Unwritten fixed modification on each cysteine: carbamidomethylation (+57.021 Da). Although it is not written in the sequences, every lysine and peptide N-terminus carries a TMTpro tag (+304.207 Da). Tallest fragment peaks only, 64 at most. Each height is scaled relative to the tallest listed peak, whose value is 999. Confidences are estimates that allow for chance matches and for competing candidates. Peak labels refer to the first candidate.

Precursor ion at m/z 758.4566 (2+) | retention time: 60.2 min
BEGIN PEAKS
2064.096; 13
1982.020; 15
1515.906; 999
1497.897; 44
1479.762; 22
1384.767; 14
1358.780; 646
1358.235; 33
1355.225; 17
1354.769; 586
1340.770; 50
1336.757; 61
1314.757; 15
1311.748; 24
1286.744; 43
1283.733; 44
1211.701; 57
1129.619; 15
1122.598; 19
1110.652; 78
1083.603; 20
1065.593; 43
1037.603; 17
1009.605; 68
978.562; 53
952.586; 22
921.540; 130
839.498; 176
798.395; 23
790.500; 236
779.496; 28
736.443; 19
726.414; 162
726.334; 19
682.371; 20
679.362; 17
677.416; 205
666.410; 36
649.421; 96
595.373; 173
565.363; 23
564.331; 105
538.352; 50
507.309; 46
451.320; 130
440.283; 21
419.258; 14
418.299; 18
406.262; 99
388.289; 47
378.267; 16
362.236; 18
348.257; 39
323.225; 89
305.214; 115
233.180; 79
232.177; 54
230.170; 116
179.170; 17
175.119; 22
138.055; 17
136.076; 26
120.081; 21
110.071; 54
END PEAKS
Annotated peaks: 451.320: y_1 +K, 538.352: y_2 +S, 595.373: y_3 +G, 726.414: y_4 +M, 839.498: y_5 +L, 952.586: y_6 +I, 1009.605: y_7 +G, 1110.652: y_8 +T, 406.262: b_1 +T, 507.309: b_2 +T, 564.331: b_3 +G, 677.416: b_4 +I, 790.500: b_5 +L, 921.540: b_6 +M, 978.562: b_7 +G, 1065.593: b_8 +S, 378.267: a_1, 649.421: a_4, 1037.603: a_8, 1515.906: p, 305.214: cleaved tag
Candidate: TTGILMGSK
Conf.: confident
PTMs: only the fixed ones | Calculated monoisotopic mass: 1514.8987 Da | Precursor mass error: -0.1 ppm | Intensity explained: 54% | Cleavages seen: 8 of 8 | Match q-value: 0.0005 | Observed mass: 1514.899 Da

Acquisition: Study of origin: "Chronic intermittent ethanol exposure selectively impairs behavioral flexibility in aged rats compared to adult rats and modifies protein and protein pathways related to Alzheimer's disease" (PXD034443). Sampled organism(s): Rattus norvegicus. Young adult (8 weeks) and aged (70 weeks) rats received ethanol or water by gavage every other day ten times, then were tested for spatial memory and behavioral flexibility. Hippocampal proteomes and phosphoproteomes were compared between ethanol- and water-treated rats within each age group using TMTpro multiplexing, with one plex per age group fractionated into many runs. Sample details: material: hippocampus; time: aged (70 weeks old at start); tmt mix: ethanol gavage and water gavage rats; fraction: 5. The proteins had been digested by trypsin. The data come from Q Exactive HF.